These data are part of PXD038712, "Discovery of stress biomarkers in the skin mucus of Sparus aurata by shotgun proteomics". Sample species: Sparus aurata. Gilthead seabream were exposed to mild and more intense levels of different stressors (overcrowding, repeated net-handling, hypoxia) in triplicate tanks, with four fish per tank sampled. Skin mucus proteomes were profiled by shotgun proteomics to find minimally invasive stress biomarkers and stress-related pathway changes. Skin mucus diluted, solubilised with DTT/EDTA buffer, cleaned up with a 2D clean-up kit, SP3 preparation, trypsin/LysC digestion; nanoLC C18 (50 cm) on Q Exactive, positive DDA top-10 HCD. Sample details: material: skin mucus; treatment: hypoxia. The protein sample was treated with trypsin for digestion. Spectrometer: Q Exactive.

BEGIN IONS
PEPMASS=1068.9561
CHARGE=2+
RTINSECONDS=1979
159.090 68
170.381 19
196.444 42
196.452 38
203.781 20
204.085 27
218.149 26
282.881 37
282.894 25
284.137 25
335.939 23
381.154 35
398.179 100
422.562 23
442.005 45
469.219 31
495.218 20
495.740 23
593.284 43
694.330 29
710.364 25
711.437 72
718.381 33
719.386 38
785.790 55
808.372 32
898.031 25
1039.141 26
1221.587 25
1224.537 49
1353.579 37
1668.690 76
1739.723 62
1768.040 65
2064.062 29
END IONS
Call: NPWAGEEEGSSNANTSGSTNK
Match confidence: fairly high, 90%
Elemental formula: C85H129N27O38
Monoisotopic mass: 2135.8992 Da
Intensity explained: 43%
Bonds covered: 7 of 20
Species: Sparus aurata
Measured neutral mass: 2135.898 Da
Assignments: 159.090 is imm W, 284.137 is int PW, 381.154 is b3-NH3, 398.179 is b3, 469.219 is b4, 593.284 is y6, 694.330 is y7, 808.372 is y8, 1224.537 is y13, 1353.579 is y14, 1668.690 is y17, 1739.723 is y18